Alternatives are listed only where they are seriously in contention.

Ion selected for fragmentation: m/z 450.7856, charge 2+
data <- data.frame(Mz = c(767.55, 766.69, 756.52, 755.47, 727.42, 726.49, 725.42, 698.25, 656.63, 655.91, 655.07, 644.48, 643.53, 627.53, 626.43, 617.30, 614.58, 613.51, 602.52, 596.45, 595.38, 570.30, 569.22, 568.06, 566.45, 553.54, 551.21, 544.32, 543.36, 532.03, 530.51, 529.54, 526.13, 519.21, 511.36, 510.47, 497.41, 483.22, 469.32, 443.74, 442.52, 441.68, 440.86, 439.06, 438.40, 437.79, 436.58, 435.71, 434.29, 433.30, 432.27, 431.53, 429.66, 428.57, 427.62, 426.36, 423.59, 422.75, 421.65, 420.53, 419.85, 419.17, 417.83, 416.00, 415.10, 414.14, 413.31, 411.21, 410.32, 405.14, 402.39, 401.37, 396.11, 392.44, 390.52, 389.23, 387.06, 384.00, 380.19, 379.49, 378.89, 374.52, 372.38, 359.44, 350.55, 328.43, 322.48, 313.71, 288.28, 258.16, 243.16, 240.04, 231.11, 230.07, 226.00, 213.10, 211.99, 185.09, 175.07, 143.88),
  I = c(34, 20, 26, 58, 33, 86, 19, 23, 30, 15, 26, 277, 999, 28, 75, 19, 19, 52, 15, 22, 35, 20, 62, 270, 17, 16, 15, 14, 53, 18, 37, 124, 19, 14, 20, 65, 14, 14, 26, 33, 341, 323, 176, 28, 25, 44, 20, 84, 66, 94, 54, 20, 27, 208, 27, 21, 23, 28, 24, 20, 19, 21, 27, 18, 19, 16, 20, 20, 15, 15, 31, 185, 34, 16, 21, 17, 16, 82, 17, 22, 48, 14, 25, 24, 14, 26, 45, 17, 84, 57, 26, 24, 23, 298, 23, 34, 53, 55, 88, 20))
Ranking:
#1 KNEKLLR (leaning)
#2 KENKLLR (doubtful)
Observed mass: 899.557 Da
Labelled peaks for the first candidate:
175.07	y1
243.16	b2
288.28	y2
401.37	y3
402.39	y3 iso1
441.68	precursor-18^2
529.54	y4
530.51	y4 iso1
595.38	b5-18
613.51	b5
614.58	b5 iso1
726.49	b6
727.42	b6 iso1
755.47	y6-17
756.52	y6-17 iso1

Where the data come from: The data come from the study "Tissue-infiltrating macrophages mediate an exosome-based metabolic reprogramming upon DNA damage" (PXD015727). Sample: Mus musculus. Sample conditions: run type: fraction series; material: bone marrow-derived macrophage conditioned medium; medium: serum-free medium; time: 24 hours culture; extract: SDS-PAGE gel slices, in-gel trypsin digest. Proteolytic enzyme: trypsin. Instrument | LTQ Orbitrap. Low-resolution MS/MS; allow 0.5 m/z on fragment masses.